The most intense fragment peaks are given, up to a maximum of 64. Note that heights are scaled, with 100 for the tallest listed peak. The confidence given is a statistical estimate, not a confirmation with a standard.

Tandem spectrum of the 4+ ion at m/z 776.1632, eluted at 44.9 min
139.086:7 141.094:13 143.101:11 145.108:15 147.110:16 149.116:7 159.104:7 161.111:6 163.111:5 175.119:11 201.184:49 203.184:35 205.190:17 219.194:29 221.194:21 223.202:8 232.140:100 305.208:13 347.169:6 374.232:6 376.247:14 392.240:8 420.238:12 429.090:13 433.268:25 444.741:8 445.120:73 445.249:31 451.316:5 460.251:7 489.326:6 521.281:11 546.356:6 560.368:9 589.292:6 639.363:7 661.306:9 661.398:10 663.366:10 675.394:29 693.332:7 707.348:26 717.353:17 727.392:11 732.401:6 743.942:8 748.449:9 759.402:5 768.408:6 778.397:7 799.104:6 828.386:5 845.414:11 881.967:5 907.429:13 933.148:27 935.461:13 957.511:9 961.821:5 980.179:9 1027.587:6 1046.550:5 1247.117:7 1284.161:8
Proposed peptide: [iTRAQ8plex]-SEADAEK[iTRAQ8plex]NLEEK[iTRAQ8plex]QGAEIDGR - 99%
Formula: C109[13C]21H217N36[15N]3O47
Calculated monoisotopic mass: 3100.6405 Da
Bond coverage: 16 of 19
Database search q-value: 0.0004
Measured neutral mass: 3100.624 Da
Annotation:
| m/z | ion |
|---|---|
| 175.119 | y1 |
| 232.140 | y2 |
| 305.208 | tag ion |
| 347.169 | y3 |
| 392.240 | b1 |
| 460.251 | y4 |
| 521.281 | b2 |
| 589.292 | y5 |
| 639.363 | y9++ |
| 707.348 | b4 |
| 717.353 | y7 |
| 727.392 | b8++ |
| 732.401 | y14+++ |
| 759.402 | y11-H2O++ |
| 768.408 | y11++ |
| 778.397 | b5 |
| 799.104 | y16+++ |
| 828.386 | y8-NH3 |
| 845.414 | y8 |
| 881.967 | y13++ |
| 907.429 | b6 |
| 957.511 | b18+++ |

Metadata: The sample under study is from Rattus rattus. Sample conditions: material: INS-1E insulinoma cells; strain: INS-1E. Digestion was done with trypsin. Note that the data were acquired on LTQ Orbitrap Velos with HCD fragmentation.